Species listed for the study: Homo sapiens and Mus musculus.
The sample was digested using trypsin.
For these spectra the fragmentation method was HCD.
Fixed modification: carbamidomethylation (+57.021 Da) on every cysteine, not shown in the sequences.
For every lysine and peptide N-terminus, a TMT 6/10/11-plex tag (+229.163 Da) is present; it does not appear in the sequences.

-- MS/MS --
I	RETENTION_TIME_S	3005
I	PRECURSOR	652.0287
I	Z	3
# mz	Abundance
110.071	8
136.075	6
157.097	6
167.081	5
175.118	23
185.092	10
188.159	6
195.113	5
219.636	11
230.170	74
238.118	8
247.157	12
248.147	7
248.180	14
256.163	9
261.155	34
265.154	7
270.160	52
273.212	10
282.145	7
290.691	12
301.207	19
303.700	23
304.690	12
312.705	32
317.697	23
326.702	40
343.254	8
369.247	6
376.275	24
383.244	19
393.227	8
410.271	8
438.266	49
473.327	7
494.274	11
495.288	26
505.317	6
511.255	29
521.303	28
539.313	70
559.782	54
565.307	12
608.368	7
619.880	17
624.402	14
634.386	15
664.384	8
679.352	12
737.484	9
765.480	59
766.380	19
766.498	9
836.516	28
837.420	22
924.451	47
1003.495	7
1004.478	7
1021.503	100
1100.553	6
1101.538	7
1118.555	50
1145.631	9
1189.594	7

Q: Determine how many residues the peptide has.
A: Residues: 17.

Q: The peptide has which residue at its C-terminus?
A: R, arginine.

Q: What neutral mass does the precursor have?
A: 1953.064 Da, i.e. (m/z − 1.00728) × 3.

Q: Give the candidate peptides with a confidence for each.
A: AHTLLAPPSASNATFAR (near certain, 99%)

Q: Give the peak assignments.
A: y1 = 175.118, y3 = 393.227, y4 = 494.274, y5 = 565.307, y6 = 679.352, y7 = 766.380, y8 = 837.420, y9 = 924.451, y10 = 1021.503, y10^2 = 511.255, y11 = 1118.555, y11^2 = 559.782, y12 = 1189.594, b1 = 301.207, b2 = 438.266, b2^2 = 219.636, b3 = 539.313, b3^2 = 270.160, b4^2 = 326.702, b5 = 765.480, b5^2 = 383.244, b6 = 836.516, y10-H2O = 1003.495, y10-NH3 = 1004.478, y11-H2O = 1100.553, y11-NH3 = 1101.538, b3-H2O = 521.303, b3-H2O^2 = 261.155, b4-H2O = 634.386, b4-H2O^2 = 317.697, a1 = 273.212, a2 = 410.271, a5 = 737.484, int(PS-CO) = 157.097, int(PS-H2O) = 167.081, int(PS) = 185.092, int(PP) = 195.113, int(PPS) = 282.145, H immonium = 110.071, intact tag = 230.170

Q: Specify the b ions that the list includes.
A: b1, b2, b3, b4, b5 and b6.

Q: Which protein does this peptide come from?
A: DNA polymerase delta subunit 2 (Pold2, O35654, Mus musculus), residues 10 to 26.

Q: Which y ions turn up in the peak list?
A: y1, y3, y4, y5, y6, y7, y8, y9, y10, y11 and y12.